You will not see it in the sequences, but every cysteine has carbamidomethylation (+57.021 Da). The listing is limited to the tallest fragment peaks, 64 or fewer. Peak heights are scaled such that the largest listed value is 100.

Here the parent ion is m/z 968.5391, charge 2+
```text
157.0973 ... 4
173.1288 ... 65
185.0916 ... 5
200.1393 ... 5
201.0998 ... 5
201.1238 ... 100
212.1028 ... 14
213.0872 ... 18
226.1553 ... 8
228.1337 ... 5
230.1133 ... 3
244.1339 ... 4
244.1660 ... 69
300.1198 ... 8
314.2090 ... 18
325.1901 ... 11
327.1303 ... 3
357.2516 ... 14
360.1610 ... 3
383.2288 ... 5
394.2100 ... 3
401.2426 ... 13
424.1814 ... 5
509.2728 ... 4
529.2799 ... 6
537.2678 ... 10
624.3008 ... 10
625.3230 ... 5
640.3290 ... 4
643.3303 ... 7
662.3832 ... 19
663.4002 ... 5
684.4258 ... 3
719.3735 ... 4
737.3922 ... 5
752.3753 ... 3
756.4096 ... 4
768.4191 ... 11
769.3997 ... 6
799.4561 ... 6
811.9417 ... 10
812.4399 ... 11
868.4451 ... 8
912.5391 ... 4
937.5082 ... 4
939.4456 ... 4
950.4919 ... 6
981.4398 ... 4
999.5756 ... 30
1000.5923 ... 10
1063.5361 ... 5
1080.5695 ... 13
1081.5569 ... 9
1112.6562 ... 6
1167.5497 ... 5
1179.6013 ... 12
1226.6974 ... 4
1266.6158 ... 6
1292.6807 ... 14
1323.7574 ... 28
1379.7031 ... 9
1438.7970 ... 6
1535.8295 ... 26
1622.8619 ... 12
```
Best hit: TVISPDPNISIDEVVIPK (99%)
Monoisotopic mass: 1935.0565 Da | Mass error: +3.7 ppm | Matched intensity: 77% | Bond coverage: 13 of 17 | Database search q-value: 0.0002 | Neutral mass: 1935.064 Da | Order not shown by the fragments: T1-V2, E13-V15, P17-K18
Marked peaks:
ion	m/z
int SP-CO	157.0973
a2	173.1288
int SP	185.0916
int NI-CO	200.1393
b2	201.1238
int PN	212.1028
int PD	213.0872
y2-H2O	226.1553
int NI	228.1337
y2	244.1660
int SPD	300.1198
b3	314.2090
int PNI	325.1901
int DPN	327.1303
y3	357.2516
b4-H2O	383.2288
b4	401.2426
int PDPN	424.1814
int PDPNI	537.2678
int PDPNIS	624.3008
int PNISID	640.3290
y12++	662.3832
y6	684.4258
y14++	768.4191
y7	799.4561
y15++	811.9417
y15++ 13C	812.4399
y8	912.5391
b9	937.5082
y9	999.5756
y10	1112.6562
y11	1226.6974
y12	1323.7574
y13	1438.7970
y14	1535.8295
y15	1622.8619

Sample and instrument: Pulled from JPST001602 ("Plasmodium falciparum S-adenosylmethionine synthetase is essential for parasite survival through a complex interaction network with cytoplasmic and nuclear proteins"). Conditions of this sample: organism: Plasmodium falciparum; strain: NF54; extract: streptavidin pull-down of biotinylated proteins; method: nanoLC-MS/MS Orbitrap Exploris 480 DDA positive mode. The digesting enzyme was trypsin. Dissociation method: HCD.